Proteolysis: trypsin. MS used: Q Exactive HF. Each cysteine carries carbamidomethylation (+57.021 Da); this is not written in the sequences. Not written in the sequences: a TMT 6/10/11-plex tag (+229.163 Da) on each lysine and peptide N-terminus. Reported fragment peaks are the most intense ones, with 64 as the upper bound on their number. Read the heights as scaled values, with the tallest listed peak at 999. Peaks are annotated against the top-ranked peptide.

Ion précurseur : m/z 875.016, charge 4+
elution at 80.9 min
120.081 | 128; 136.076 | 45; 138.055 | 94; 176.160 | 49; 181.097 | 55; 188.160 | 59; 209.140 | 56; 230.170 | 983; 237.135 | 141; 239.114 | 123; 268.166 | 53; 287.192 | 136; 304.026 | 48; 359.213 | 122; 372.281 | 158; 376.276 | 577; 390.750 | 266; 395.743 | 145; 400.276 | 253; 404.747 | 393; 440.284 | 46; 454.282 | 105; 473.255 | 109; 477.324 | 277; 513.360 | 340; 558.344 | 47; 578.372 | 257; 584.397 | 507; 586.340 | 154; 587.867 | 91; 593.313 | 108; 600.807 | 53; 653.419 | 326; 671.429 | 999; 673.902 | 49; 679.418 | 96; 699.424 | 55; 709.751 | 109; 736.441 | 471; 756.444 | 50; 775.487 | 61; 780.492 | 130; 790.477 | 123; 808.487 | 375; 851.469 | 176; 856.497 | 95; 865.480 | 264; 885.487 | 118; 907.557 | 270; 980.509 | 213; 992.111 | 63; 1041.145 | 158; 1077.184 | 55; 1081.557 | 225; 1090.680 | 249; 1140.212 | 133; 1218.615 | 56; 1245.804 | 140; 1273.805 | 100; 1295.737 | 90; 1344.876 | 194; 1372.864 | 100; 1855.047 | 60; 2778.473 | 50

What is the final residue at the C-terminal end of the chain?
K, that is, lysine.

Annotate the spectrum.
y1 +K: 376.276
y2 +T: 477.324
y3 +T: 578.372
y4 +T: 679.418
y5 +G: 736.441
y6 +D: 851.469
y7 +E: 980.509
y8 +T: 1081.557
y9 +H: 1218.615
y22++: 1295.737
b1 +G: 287.192
b2 +I: 400.276
b3 +L: 513.360
b4 +A: 584.397
b5 +S: 671.429
b6 +H: 808.487
b6++: 404.747
b7 +V: 907.557
b7++: 454.282
b11++: 673.902
b18++: 1041.145
b19++ +V: 1090.680
b20++ +V: 1140.212
y9-H2O++: 600.807
b5-H2O: 653.419
b6-H2O: 790.477
b6-H2O++: 395.743
a2: 372.281
a6: 780.492
internal HV-CO: 209.140
internal HV: 237.135
internal HT: 239.114
internal PGL: 268.166
intact tag: 230.170

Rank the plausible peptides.
GILASHVPTLQVLRPGLVVVHTEDGTTTK
Conf.: high

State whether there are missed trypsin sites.
Missed cleavages: none.

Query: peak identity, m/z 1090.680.
The peak at m/z 1090.680 is assigned to b19++, which represents the first 19 residues (GILASHVPTLQVLRPGLVV), charge 2+.

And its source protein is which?
ATP synthase F(1) complex subunit delta, mitochondrial (Atp5f1d, Q9D3D9), residues 68 to 96.

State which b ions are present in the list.
b1, b2, b3, b4, b5, b6, b7, b11, b18, b19 and b20.